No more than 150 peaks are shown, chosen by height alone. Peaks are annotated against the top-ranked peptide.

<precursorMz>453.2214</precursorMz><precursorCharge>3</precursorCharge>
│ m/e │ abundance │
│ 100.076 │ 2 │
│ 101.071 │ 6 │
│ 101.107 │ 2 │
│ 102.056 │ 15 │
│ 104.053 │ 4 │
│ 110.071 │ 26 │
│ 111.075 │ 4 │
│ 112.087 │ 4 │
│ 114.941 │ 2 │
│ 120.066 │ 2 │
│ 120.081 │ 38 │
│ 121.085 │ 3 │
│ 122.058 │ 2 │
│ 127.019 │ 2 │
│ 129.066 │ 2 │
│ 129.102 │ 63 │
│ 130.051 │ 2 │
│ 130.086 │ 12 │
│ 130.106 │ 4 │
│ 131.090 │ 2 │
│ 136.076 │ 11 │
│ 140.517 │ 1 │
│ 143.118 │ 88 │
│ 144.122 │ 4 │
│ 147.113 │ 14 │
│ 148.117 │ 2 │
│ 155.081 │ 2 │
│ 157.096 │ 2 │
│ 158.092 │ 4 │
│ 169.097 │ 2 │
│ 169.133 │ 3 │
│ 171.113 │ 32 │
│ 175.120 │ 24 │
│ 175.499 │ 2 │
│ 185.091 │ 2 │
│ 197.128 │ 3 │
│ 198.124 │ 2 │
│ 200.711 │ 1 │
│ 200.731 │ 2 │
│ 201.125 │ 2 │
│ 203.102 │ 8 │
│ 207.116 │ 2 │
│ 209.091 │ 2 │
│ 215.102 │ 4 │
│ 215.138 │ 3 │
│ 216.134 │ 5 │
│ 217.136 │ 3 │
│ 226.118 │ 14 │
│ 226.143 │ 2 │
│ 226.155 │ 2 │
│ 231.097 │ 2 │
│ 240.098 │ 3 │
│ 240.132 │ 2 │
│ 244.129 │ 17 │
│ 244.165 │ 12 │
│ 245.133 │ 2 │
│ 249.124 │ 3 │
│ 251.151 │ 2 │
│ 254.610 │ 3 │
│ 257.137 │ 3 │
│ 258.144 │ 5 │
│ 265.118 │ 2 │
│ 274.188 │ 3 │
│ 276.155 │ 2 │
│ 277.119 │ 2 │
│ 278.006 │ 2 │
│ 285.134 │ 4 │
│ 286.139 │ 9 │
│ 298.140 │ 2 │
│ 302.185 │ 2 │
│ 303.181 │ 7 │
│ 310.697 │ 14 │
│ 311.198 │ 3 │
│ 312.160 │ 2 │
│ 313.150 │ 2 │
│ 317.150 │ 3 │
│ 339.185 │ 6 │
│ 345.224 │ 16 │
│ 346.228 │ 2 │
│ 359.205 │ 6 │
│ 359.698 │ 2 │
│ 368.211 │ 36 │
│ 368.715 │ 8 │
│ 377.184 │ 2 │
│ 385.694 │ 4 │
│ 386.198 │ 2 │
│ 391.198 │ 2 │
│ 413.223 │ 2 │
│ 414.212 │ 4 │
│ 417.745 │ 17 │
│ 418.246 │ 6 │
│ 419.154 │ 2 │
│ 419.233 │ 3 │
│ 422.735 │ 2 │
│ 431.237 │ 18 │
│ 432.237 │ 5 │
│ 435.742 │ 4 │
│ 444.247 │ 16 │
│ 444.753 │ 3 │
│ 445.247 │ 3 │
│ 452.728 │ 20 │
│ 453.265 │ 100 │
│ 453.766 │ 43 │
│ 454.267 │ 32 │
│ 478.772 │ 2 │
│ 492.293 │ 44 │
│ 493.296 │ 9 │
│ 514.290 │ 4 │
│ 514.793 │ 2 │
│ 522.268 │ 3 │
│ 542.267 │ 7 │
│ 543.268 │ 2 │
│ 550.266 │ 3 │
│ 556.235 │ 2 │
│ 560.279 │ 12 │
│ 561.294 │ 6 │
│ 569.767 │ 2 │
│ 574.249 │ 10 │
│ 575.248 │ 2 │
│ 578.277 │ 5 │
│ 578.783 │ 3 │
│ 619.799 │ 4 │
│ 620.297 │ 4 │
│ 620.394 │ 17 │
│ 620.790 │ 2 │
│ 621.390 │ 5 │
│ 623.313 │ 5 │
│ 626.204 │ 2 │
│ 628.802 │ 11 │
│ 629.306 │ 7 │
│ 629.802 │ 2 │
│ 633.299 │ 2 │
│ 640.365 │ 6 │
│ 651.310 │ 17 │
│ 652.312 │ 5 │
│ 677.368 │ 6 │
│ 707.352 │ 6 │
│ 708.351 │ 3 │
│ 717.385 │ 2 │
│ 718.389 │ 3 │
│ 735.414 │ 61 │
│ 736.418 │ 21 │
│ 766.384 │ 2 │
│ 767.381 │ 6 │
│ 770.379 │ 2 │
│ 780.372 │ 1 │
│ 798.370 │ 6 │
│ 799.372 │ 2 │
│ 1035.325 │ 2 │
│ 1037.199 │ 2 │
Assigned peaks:
y(1) +R: 175.120
y(2) +Q: 303.181
y(3) +Q: 431.237
y(4) +E: 560.279
y(5) +F: 707.352
y(8)^2 +RYE: 578.277
y(9)^2 +T: 628.802
b(2) +TT: 203.102
b(3) +R: 359.205
b(4) +Y: 522.268
b(5) +E: 651.310
b(6) +F: 798.370
y(1)-NH3: 158.092
y(3)-NH3: 414.212
y(4)-H2O: 542.267
y(8)-NH3^2: 569.767
y(9)-H2O^2: 619.799
b(2)-H2O: 185.091
b(5)-H2O: 633.299
b(5)-H2O^2: 317.150
b(6)-H2O: 780.372
a(5): 623.313
a(6): 770.379
internal TRYE: 550.266
Imm-Q: 101.071
Imm-E: 102.056
Imm-R-NH3: 112.087
Imm-F: 120.081
Imm-Y: 136.076
Imm-F 13C: 121.085
y(3) 13C: 432.237
y(4)-H2O 13C: 543.268
y(8)^2 13C: 578.783
y(9)-H2O^2 13C: 620.297
y(9)^2 13C: 629.306
y(9)^2 13C2: 629.802
b(5) 13C: 652.312
y(5) 13C: 708.351
b(6) 13C: 799.372
Candidate sequences:
- TTRYEFEQQR, 99%
Chemical formula: C58H88N18O20; Calculated monoisotopic mass: 1356.6422 Da; Mass error: +0.1 ppm; Backbone bonds with an ion: 9 of 9; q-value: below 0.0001; Protein match: NAD kinase 2, mitochondrial (NADK2, Q4G0N4); Measured neutral mass: 1356.642 Da; Order taken from the database: none

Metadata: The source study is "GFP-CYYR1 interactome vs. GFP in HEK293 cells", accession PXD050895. The sample was prepared from Homo sapiens. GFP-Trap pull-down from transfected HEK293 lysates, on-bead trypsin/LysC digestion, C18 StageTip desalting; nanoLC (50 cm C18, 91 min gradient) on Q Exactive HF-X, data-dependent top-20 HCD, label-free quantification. Sample details: strain: HEK293; material: cell lysate; extract: GFP-Trap affinity pull-down. Cleaved with trypsin. Mass spectrometer: Q Exactive HF-X. Fragmentation method: HCD.